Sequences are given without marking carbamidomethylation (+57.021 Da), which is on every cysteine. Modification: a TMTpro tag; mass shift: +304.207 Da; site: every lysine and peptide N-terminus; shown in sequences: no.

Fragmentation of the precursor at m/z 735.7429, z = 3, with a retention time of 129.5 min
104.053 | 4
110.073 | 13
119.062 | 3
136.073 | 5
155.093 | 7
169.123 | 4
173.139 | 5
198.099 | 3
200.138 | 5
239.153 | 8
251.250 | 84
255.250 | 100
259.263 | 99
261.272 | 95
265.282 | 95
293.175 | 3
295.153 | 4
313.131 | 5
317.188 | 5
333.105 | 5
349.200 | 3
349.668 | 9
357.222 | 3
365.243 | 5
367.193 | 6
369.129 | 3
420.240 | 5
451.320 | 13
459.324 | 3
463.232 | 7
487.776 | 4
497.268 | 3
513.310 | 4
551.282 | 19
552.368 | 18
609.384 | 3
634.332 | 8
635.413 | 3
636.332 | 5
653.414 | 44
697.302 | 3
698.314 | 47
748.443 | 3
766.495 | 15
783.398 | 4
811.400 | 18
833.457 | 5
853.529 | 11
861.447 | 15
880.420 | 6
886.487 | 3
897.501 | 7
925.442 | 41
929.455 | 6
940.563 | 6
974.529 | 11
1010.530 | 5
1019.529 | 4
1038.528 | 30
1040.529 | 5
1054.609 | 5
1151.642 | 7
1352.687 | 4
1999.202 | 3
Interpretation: DMM(+15.99)LNIINSSITTK
Match confidence: very strong
Calculated monoisotopic mass: 2204.2042 Da; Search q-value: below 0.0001; Protein: T-complex protein 1 subunit gamma (Cct3, G3HG83); Measured neutral mass: 2204.207 Da
Fragment annotation: 104.05 is immonium M; 420.24 is b1+; 451.32 is y1+; 551.28 is b2+; 552.37 is y2+; 653.41 is y3+; 698.31 is b3+; 766.50 is y4+; 811.40 is b4+; 853.53 is y5+; 861.45 is b5-CH4SO+; 925.44 is b5+; 940.56 is y6+; 974.53 is b6-CH4SO+; 1010.53 is a6+; 1038.53 is b6+; 1054.61 is y7+; 1352.69 is b9+

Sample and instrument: The sample is from Cricetulus griseus. Sample conditions: run type: fraction series; strain: CHO-K1 GS; material: cells; extract: tryptic peptides, high pH reversed-phase fraction; fraction: fraction 4. Protease: trypsin. Spectra were acquired on timsTOF Pro.